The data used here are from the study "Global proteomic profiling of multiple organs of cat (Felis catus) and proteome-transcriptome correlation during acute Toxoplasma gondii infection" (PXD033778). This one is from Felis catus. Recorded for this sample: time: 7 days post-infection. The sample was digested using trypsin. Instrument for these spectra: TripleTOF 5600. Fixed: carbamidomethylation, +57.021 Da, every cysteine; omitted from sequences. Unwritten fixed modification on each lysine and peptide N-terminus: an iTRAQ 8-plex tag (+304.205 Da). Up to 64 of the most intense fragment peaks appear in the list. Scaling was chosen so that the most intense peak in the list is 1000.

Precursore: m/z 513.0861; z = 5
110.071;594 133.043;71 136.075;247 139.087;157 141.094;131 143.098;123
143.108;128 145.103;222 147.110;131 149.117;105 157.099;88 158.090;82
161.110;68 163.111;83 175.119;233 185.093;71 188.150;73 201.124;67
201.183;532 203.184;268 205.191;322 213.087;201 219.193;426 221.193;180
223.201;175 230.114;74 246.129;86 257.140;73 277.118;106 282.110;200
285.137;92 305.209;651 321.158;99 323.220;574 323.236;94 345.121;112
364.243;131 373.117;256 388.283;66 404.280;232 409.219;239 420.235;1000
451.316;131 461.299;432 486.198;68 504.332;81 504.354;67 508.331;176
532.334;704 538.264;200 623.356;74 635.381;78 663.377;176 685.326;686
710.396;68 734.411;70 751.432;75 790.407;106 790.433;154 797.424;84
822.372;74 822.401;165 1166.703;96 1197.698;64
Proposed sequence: VGAMAKPDCIISSDGK, 0.99
Mass error: -7.0 ppm; Explained intensity: 25%; Backbone bonds with an ion: 11 of 15; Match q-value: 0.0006; Measured neutral mass: 2560.394 Da; Stretches of unproven order: P7-I11
Interpreted peaks: immonium C(cam) 133.043, cleaved tag 305.209, b1 404.280, y1 451.316, b2 461.299, a3 504.332, y2 508.331, b3 532.334, y3 623.356, a4 635.381, b4 663.377, y4 710.396, b5 734.411, y5 797.424, b6 1166.703